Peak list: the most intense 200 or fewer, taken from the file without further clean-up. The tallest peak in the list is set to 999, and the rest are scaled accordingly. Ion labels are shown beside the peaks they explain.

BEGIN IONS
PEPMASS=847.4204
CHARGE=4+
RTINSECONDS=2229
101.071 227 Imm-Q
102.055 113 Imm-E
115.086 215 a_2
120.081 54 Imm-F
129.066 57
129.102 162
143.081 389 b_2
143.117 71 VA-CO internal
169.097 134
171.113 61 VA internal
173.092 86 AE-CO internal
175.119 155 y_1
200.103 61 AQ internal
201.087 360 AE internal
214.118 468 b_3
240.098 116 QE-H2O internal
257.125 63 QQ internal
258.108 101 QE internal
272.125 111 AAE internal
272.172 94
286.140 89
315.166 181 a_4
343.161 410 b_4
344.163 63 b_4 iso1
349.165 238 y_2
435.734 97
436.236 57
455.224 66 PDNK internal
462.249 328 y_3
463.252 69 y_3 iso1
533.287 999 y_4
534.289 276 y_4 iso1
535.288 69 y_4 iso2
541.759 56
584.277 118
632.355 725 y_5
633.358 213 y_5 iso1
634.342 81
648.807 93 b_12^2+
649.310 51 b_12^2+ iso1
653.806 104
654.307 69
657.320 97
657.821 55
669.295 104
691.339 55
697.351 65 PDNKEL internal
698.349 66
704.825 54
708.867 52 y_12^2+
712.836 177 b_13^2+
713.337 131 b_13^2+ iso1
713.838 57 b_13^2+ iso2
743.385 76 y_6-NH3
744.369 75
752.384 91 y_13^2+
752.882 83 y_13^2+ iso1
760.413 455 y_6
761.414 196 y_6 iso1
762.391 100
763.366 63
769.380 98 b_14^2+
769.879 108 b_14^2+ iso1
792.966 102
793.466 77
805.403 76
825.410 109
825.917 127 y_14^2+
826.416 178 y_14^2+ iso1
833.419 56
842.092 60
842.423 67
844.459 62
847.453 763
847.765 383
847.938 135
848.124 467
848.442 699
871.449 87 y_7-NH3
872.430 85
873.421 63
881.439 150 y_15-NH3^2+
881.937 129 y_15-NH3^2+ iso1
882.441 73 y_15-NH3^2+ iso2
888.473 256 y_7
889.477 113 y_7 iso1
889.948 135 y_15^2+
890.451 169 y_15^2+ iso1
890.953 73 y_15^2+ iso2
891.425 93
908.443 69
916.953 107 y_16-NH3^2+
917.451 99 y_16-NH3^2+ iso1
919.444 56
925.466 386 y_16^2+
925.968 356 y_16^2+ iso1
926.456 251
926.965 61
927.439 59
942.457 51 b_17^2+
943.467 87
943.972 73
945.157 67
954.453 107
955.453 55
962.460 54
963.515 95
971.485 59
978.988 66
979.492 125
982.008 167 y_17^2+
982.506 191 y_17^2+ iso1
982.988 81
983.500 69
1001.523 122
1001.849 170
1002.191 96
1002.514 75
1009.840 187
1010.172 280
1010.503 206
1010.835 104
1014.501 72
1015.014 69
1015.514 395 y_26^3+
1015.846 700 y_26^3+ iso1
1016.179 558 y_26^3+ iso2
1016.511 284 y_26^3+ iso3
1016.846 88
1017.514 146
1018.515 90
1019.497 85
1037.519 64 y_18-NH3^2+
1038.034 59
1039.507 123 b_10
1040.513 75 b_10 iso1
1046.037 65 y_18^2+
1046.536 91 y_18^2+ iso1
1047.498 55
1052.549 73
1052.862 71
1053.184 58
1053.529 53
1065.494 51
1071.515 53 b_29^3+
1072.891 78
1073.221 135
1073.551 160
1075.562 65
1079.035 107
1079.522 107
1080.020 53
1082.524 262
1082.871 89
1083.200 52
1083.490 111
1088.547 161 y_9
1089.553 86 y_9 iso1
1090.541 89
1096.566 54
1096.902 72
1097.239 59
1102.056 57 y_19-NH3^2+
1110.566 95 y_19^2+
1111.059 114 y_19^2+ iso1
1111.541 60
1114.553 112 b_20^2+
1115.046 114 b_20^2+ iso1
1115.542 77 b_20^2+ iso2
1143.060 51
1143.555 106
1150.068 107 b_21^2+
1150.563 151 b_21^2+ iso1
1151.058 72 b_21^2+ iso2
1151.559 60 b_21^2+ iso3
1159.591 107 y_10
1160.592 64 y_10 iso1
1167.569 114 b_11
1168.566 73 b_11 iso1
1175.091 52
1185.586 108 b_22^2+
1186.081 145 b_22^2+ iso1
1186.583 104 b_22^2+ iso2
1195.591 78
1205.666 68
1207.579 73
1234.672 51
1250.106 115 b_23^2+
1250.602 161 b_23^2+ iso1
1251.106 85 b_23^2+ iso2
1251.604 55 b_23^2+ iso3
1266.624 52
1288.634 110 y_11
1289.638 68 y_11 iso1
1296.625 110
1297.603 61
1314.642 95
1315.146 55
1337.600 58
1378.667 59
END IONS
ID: AAAEPDNKELQEQLAQFSKEAAEQQVALC[Propionamide]R
Match probability: 0.90
Mods: propionamide on C29
Theoretical neutral mass: 3385.6572 Da
Share of listed intensity explained: 58%
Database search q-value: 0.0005
Observed mass: 3385.652 Da
Stretches of unproven order: P5-L10

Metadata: The sample comes from Akkermansia muciniphila ATCC BAA-835. Sample details: strain: MucT (ATCC BAA-835); material: cells; medium: basal medium; treatment: vehicle control; time: 21 h. Peptides were produced with trypsin as the protease. The mass spectrometer used was Orbitrap Exploris 480, with HCD as the fragmentation method.